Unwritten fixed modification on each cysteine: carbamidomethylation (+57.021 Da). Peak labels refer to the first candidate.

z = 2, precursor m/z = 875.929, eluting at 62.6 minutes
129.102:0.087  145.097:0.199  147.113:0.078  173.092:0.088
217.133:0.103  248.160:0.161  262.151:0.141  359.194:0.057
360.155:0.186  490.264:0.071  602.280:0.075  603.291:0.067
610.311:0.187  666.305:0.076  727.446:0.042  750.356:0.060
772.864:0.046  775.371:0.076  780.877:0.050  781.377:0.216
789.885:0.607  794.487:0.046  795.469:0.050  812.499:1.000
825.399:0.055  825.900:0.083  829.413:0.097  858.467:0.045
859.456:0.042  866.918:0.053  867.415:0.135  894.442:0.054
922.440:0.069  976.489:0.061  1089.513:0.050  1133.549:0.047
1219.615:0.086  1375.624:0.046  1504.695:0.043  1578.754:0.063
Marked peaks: 129.102 [y(1)-18], 145.097 [a(2)], 147.113 [y(1)], 173.092 [b(2)], 248.160 [y(2)], 359.194 [y(3)-17], 360.155 [PFD internal], 490.264 [y(4)], 603.291 [PFDSR internal], 610.311 [y(10)^2], 750.356 [PFDSRF internal], 775.371 [b(7)], 780.877 [y(13)-18^2], 781.377 [y(13)-17^2], 789.885 [y(13)^2], 825.399 [y(14)^2], 825.900 [y(14)^2 M+1], 829.413 [y(7)], 866.918 [p-18^2], 867.415 [p-17^2], 894.442 [a(8)], 922.440 [b(8)], 976.489 [y(8)], 1133.549 [b(10)], 1219.615 [y(10)], 1375.624 [b(12)], 1578.754 [y(13)]
Interpretation: TAPFDSRFPNQNQTK
Certainty: 0.99
Modifications: none; Elemental formula: C76H115N23O25; Monoisotopic mass: 1749.8434 Da; Cleavages seen: 10 of 14; Organism: Mus musculus; Residues whose order the peaks leave open: P3-D5, S6-R7, P9-N10

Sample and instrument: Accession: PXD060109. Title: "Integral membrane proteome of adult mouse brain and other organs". The sample was obtained from Mus musculus. Sample conditions: genotype: wild type; material: heart; extract: integral membrane fraction (carbonate-extracted); time: adult. Digestion was done with trypsin.